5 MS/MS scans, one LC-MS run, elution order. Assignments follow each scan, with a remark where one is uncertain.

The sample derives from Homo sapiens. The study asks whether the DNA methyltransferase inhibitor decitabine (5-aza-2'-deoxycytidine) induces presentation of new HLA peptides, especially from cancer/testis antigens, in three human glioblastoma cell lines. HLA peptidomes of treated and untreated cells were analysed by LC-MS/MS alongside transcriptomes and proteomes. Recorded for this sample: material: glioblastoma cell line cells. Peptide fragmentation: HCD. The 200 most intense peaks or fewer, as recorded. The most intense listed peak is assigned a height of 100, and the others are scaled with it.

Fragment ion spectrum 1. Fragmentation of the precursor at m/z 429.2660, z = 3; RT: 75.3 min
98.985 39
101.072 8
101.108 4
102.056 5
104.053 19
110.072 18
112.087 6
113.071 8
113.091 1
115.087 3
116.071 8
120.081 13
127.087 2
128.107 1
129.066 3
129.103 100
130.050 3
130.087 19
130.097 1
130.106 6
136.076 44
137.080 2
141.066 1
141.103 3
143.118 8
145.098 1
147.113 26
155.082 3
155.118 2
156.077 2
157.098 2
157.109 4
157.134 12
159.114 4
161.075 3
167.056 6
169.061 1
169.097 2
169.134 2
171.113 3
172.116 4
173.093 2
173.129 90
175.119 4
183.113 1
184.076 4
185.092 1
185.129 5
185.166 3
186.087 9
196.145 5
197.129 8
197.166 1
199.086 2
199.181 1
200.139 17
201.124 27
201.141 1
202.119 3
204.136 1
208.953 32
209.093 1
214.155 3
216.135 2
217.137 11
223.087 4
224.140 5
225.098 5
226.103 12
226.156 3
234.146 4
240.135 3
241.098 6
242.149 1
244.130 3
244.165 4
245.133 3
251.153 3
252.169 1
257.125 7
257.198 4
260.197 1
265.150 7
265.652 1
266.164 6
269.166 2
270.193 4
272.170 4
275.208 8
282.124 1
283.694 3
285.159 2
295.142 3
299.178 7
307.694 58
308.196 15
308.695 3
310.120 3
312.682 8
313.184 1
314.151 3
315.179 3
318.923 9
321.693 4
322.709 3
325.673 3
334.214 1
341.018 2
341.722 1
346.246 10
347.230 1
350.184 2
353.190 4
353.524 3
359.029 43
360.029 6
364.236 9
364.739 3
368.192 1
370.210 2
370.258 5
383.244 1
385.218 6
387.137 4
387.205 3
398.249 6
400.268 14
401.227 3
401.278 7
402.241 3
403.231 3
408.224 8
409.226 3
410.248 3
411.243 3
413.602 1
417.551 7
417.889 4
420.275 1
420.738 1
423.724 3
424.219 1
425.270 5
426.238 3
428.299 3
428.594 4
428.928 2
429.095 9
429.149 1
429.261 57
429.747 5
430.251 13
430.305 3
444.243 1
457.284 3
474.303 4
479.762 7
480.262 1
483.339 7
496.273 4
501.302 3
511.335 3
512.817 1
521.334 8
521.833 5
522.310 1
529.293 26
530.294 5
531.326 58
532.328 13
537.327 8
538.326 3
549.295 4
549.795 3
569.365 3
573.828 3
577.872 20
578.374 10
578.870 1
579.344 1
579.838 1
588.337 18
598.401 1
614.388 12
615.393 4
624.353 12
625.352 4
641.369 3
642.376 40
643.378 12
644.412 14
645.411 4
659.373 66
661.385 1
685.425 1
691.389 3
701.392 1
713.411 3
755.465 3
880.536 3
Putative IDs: {"MLRQIIGQAKK": "99%"}
Formula: C56H104N18O14S | Calculated mass: 1284.7700 Da | Mass error: +4.8 ppm | Intensity explained: 37% | Observed mass: 1284.776 Da
What each peak is: {"101.072": "immonium Q", "101.108": "immonium K", "104.053": "immonium M", "112.087": "immonium R-NH3", "113.091": "immonium R-NH3 M+1", "129.103": "y1-H2O", "130.087": "y1-NH3", "147.113": "y1", "201.124": "b3++", "217.137": "a2", "245.133": "b2", "257.125": "internal GQA", "257.198": "y2-H2O", "265.150": "b4++", "265.652": "b4++ M+1", "266.164": "y5++", "275.208": "y2", "321.693": "b5++", "322.709": "y6++", "346.246": "y3", "370.210": "internal IGQA", "385.218": "internal GQAK", "398.249": "internal LRQ", "429.261": "p+++", "474.303": "y4", "511.335": "internal LRQI", "512.817": "y9-NH3++", "521.334": "y9++", "521.833": "y9++ M+1", "529.293": "b4", "530.294": "b4 M+1", "531.326": "y5", "532.328": "y5 M+1", "569.365": "y10-NH3++", "577.872": "y10++", "578.374": "y10++ M+1", "642.376": "b5", "643.378": "b5 M+1", "644.412": "y6", "645.411": "y6 M+1", "755.465": "b6"}

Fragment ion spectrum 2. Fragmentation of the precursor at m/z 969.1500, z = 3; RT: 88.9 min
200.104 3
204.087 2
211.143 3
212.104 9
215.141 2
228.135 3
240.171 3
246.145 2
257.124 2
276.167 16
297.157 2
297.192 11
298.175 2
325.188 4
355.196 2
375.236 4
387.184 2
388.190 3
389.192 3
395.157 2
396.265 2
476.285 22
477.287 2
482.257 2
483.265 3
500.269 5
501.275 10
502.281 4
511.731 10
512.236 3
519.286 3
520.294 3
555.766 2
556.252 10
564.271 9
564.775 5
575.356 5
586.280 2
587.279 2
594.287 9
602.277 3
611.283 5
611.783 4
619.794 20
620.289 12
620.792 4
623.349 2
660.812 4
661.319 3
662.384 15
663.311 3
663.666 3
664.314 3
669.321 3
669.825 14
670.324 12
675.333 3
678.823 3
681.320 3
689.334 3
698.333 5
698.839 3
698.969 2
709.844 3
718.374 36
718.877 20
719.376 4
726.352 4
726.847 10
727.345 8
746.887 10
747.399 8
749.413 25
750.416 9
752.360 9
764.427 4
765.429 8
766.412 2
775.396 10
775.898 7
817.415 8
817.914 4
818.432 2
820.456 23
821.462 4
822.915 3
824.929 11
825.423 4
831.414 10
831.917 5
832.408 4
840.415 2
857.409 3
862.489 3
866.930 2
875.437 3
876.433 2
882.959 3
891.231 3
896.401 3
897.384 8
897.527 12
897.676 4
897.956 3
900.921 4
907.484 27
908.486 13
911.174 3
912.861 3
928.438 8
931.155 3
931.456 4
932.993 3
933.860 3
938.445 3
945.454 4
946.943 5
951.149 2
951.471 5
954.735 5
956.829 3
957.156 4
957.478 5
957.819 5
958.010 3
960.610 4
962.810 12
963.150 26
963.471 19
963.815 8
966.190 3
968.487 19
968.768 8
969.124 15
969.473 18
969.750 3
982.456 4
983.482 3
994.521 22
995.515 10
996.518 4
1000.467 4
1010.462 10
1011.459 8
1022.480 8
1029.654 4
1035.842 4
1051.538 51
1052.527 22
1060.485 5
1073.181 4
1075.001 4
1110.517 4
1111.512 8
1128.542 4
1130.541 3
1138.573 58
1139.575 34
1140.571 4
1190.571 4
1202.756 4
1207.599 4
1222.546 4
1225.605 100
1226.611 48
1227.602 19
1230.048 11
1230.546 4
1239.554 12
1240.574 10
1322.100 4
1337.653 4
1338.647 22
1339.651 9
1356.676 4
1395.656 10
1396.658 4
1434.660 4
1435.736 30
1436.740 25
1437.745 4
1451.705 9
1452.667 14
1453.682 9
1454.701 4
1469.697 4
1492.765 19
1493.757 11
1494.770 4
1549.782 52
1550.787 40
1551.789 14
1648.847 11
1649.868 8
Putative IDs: {"QPADKASASGSGAQVGGPISSGSSASSVTVTR with an M+1 precursor": "90%"}
Formula: C117H198N38O48 | Calculated mass: 2903.4221 Da | Intensity explained: 66% | Observed mass: 2904.428 Da (M+1 peak)
What each peak is: {"200.104": "internal AQ", "211.143": "internal PI", "212.104": "internal GGP", "228.135": "internal QV", "257.124": "internal GAQ", "276.167": "y2", "297.157": "b3", "298.175": "internal PIS", "325.188": "internal GGPI", "355.196": "internal GPIS", "375.236": "y3", "395.157": "b4-NH3", "476.285": "y4", "477.287": "y4 M+1", "555.766": "b13-H2O++", "556.252": "b13-NH3++", "575.356": "y5", "594.287": "b6-NH3", "619.794": "b14-H2O++", "662.384": "y6", "669.321": "b15-H2O++", "669.825": "b15-NH3++", "670.324": "b15-NH3++ M+1", "681.320": "b7-NH3", "698.333": "b16-NH3++", "698.839": "b16-NH3++ M+1", "718.374": "y15++", "718.877": "y15++ M+1", "719.376": "y15++ M+2", "726.352": "b17-H2O++", "726.847": "b17-NH3++", "727.345": "b17-NH3++ M+1", "746.887": "y16++", "749.413": "y7", "750.416": "y7 M+1", "752.360": "b8-NH3", "775.396": "y17++", "775.898": "y17++ M+1", "820.456": "y8", "821.462": "y8 M+1", "824.929": "y18++", "831.414": "b19-H2O++", "831.917": "b19-H2O++ M+1", "840.415": "b19++", "875.437": "b20-NH3++", "896.401": "b10-NH3", "907.484": "y9", "908.486": "y9 M+1", "962.810": "p-H2O+++", "963.150": "p-NH3+++", "982.456": "b11-H2O", "994.521": "y10", "1000.467": "b11", "1051.538": "y11", "1110.517": "b13-H2O", "1111.512": "b13-NH3", "1128.542": "b13", "1138.573": "y12", "1139.575": "y12 M+1", "1140.571": "y12 M+2", "1207.599": "y13-H2O", "1225.605": "y13", "1226.611": "y13 M+1", "1239.554": "b14-NH3", "1337.653": "b15-H2O", "1338.647": "b15-NH3", "1339.651": "b15-NH3 M+1", "1356.676": "b31-H2O++", "1395.656": "b16-NH3", "1396.658": "b16-NH3 M+1", "1435.736": "y15", "1436.740": "y15 M+1", "1437.745": "y15 M+2", "1451.705": "b17-H2O", "1452.667": "b17-NH3", "1453.682": "b17-NH3 M+1", "1469.697": "b17", "1492.765": "y16", "1493.757": "y16 M+1", "1494.770": "y16 M+2", "1549.782": "y17", "1550.787": "y17 M+1", "1551.789": "y17 M+2", "1648.847": "y18"}

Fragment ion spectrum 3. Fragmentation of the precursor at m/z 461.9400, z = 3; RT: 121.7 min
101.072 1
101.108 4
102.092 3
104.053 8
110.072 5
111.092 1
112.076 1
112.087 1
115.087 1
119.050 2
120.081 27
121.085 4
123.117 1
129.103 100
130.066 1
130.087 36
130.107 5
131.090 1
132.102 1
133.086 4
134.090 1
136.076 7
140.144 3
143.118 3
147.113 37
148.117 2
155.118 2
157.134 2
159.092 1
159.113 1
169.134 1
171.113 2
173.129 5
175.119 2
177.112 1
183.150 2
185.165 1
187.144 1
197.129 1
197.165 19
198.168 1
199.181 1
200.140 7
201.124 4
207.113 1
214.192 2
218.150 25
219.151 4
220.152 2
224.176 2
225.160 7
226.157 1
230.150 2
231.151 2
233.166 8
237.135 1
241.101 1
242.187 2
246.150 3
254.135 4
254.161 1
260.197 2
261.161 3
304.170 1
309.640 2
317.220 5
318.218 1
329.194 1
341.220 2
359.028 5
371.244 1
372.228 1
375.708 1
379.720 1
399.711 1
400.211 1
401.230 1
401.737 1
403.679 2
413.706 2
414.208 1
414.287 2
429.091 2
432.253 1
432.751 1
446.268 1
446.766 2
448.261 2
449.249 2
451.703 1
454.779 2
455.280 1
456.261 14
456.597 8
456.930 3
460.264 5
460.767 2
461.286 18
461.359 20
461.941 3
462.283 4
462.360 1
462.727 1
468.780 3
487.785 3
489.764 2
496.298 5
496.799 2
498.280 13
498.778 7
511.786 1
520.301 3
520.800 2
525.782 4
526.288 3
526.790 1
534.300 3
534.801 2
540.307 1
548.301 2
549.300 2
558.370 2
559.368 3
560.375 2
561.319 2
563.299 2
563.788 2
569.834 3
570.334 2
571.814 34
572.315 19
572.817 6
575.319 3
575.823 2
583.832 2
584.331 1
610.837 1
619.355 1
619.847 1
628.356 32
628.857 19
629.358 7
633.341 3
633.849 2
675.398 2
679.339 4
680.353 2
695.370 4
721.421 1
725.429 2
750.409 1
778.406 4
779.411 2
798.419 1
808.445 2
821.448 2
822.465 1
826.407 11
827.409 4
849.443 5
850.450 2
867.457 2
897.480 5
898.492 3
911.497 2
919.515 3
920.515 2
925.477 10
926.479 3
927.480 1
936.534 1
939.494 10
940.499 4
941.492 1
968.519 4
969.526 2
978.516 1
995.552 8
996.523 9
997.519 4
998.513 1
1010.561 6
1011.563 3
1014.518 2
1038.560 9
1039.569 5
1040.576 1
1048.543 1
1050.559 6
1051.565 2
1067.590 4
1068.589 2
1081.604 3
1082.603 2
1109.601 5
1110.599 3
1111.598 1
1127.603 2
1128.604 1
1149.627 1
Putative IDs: {"KIFPRFFMVAK": "99%"}
Formula: C69H106N16O12S | Calculated mass: 1382.7897 Da | Mass error: +6.1 ppm | Intensity explained: 61% | Observed mass: 1382.798 Da
What each peak is: {"101.108": "a1", "104.053": "immonium M", "112.087": "immonium R-NH3", "120.081": "immonium F", "121.085": "immonium F M+1", "129.103": "y1-H2O", "130.087": "y1-NH3", "130.107": "y1-H2O M+1", "131.090": "y1-NH3 M+1", "143.118": "internal VA-CO", "147.113": "y1", "148.117": "y1 M+1", "159.113": "y3++", "171.113": "internal VA", "200.140": "y2-H2O", "201.124": "y2-NH3", "214.192": "a2", "218.150": "y2", "219.151": "y2 M+1", "224.176": "b2-H2O", "225.160": "b2-NH3", "233.166": "internal IF-CO", "242.187": "b2", "254.161": "internal PR", "261.161": "internal IF", "317.220": "y3", "371.244": "b3-H2O", "372.228": "b3-NH3", "401.230": "internal FPR", "448.261": "y4", "456.261": "p-NH3+++", "456.597": "p-NH3+++ M+1", "456.930": "p-NH3+++ M+2", "460.264": "b7-NH3++", "460.767": "b7-NH3++ M+1", "461.941": "p+++", "468.780": "b7++", "489.764": "y8-NH3++", "498.280": "y8++", "498.778": "y8++ M+1", "525.782": "b8-NH3++", "526.288": "b8-NH3++ M+1", "526.790": "b8-NH3++ M+2", "534.300": "b8++", "534.801": "b8++ M+1", "548.301": "internal FPRF", "563.299": "y9-NH3++", "571.814": "y9++", "572.315": "y9++ M+1", "572.817": "y9++ M+2", "575.319": "b9-NH3++", "575.823": "b9-NH3++ M+1", "583.832": "b9++", "584.331": "b9++ M+1", "610.837": "b10-NH3++", "619.355": "b10++", "619.847": "y10-NH3++", "628.356": "y10++", "628.857": "y10++ M+1", "629.358": "y10++ M+2", "679.339": "internal PRFFM", "778.406": "internal PRFFMV", "779.411": "internal PRFFMV M+1", "919.515": "b7-NH3", "920.515": "b7-NH3 M+1", "978.516": "y8-NH3", "995.552": "y8", "1050.559": "b8-NH3", "1051.565": "b8-NH3 M+1", "1067.590": "b8", "1068.589": "b8 M+1", "1149.627": "b9-NH3"}

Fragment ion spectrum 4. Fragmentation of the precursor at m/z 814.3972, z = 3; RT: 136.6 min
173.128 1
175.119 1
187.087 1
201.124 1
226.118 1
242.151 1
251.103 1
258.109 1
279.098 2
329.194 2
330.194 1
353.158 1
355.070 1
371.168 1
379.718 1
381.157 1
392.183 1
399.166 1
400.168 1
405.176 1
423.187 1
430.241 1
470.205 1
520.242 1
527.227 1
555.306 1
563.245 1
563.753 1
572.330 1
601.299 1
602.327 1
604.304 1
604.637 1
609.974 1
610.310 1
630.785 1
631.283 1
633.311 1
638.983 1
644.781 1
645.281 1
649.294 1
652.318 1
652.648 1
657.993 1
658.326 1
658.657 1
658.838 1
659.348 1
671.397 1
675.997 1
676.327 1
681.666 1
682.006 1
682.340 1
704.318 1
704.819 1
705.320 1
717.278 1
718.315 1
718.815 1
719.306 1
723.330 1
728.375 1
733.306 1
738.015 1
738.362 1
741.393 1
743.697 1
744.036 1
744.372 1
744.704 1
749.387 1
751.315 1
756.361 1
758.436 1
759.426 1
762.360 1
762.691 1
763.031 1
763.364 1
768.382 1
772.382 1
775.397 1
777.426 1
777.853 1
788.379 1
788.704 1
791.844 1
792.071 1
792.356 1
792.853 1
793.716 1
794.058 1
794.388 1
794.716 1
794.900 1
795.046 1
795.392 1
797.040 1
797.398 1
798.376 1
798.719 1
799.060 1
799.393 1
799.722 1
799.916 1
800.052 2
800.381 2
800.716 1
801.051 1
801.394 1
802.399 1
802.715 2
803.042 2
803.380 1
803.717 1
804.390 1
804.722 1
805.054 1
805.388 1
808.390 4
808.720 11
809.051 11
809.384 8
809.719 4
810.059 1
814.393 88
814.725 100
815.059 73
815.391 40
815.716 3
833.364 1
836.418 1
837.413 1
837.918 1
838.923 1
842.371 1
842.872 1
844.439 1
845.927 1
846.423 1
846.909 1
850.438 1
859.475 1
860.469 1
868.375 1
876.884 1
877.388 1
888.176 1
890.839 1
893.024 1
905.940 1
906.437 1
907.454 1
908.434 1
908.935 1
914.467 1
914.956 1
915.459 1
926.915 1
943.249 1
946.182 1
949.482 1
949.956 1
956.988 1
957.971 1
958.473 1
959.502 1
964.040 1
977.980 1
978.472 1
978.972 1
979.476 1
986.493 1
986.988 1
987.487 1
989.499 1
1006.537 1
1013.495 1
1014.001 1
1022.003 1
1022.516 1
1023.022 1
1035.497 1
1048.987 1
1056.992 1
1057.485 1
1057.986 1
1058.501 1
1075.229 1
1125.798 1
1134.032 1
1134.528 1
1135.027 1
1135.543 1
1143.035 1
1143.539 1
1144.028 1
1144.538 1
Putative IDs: {"[Gln->pyro-Glu]-QTWAGSHSMRYFFTSVSRPGR": "99%"}
Formula: C109H157N33O30S | Calculated mass: 2440.1495 Da | Mass error: +8.3 ppm | Intensity explained: 86% | Observed mass: 2440.170 Da
What each peak is: {"175.119": "y1", "329.194": "y3", "330.194": "y3 M+1", "353.158": "internal AGSH", "371.168": "a3", "379.718": "y7++", "381.157": "b3-H2O", "399.166": "b3", "400.168": "b3 M+1", "430.241": "y8++", "470.205": "b4", "527.227": "b5", "555.306": "y5-NH3", "563.245": "b10++", "572.330": "y5", "644.781": "b11++", "645.281": "b11++ M+1", "658.838": "y11++", "671.397": "y6", "681.666": "y18+++", "682.006": "y18+++ M+1", "682.340": "y18+++ M+2", "718.315": "b12++", "718.815": "b12++ M+1", "728.375": "y12-NH3++", "733.306": "b7-H2O", "741.393": "y7-NH3", "743.697": "y19+++", "744.036": "y19+++ M+1", "744.372": "y19+++ M+2", "744.704": "y19+++ M+3", "751.315": "b7", "758.436": "y7", "791.844": "b13++", "808.390": "p-H2O+++", "808.720": "p-NH3+++", "809.051": "p-NH3+++ M+1", "809.384": "p-NH3+++ M+2", "809.719": "p-NH3+++ M+3", "814.393": "p+++", "814.725": "p+++ M+1", "815.059": "p+++ M+2", "815.391": "p+++ M+3", "833.364": "b14-H2O++", "837.413": "y14-NH3++", "837.918": "y14-NH3++ M+1", "842.371": "b14++", "842.872": "b14++ M+1", "845.927": "y14++", "846.423": "y14++ M+1", "859.475": "y8", "876.884": "b15-H2O++", "877.388": "b15-NH3++", "905.940": "y15-NH3++", "906.437": "y15-NH3++ M+1", "914.467": "y15++", "926.915": "b16-NH3++", "957.971": "y16++", "958.473": "y16++ M+1", "977.980": "y17-NH3++", "986.493": "y17++", "986.988": "y17++ M+1", "987.487": "y17++ M+2", "1006.537": "y9", "1013.495": "y18-NH3++", "1014.001": "y18-NH3++ M+1", "1022.003": "y18++", "1056.992": "b18++", "1057.485": "b18++ M+1", "1057.986": "b18++ M+2", "1134.032": "b20++", "1134.528": "b20++ M+1", "1135.027": "b20++ M+2"}

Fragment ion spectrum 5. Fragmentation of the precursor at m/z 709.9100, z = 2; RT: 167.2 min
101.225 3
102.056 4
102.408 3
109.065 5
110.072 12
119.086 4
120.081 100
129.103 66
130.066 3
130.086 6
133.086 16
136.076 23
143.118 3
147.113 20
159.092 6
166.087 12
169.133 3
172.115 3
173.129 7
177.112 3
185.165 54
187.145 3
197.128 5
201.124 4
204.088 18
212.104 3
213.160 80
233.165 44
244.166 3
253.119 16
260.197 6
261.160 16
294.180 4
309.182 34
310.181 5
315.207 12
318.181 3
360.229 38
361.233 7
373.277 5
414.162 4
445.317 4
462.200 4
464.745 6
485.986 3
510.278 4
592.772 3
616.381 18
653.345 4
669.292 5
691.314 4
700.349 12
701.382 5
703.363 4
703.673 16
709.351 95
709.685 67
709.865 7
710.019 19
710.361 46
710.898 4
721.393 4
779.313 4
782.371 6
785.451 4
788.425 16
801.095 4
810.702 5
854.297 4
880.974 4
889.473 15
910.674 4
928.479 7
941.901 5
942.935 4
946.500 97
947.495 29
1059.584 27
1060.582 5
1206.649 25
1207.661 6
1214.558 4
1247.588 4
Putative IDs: {"[Acetyl]-VAFLGTSDGRILK": "45%"}
Observed mass: 1417.805 Da
What each peak is: {"120.081": "immonium F", "129.103": "y1-H2O", "130.086": "y1-NH3", "147.113": "y1", "260.197": "y2", "373.277": "y3", "701.382": "p-NH3++"}